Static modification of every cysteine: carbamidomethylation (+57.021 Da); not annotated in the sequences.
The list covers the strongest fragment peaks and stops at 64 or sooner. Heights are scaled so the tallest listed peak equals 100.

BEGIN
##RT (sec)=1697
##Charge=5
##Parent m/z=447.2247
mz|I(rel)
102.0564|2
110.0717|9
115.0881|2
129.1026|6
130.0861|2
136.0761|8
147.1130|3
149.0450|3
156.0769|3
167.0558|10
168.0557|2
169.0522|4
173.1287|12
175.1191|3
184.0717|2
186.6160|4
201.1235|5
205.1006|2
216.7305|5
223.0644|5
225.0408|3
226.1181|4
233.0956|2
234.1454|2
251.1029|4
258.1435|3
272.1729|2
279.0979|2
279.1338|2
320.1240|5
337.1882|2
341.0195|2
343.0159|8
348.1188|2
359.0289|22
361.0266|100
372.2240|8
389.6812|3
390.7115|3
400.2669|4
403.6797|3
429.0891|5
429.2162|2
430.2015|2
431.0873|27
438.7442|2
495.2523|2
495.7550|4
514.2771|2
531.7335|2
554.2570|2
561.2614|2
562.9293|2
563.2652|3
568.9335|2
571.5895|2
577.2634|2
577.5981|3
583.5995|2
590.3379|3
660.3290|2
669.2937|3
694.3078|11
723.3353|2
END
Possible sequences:
- GSGKDSHHPAR(+0.98)TAHYGSLPQK, 30%
- another sequence or form, 70%
Neutral mass: 2231.087 Da
Assigned peaks: 147.1130 y1 | 372.2240 y3 | 186.6160 y3 2+ | 669.2937 b7 | 403.6797 b8 2+ | 554.2570 b16 3+ | 129.1026 y1-H2O | 130.0861 y1-NH3 | 258.1435 y2-NH3 | 184.0717 b3-H2O | 110.0717 imm H | 136.0761 imm Y

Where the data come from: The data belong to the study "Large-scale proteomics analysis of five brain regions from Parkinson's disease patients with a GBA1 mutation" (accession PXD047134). Organism(s): Homo sapiens. Experimental condition: material: brain tissue; clinical group: idiopathic Parkinson's disease. Proteins were proteolysed with trypsin. MS instrument: Q Exactive HF | fragmentation: HCD.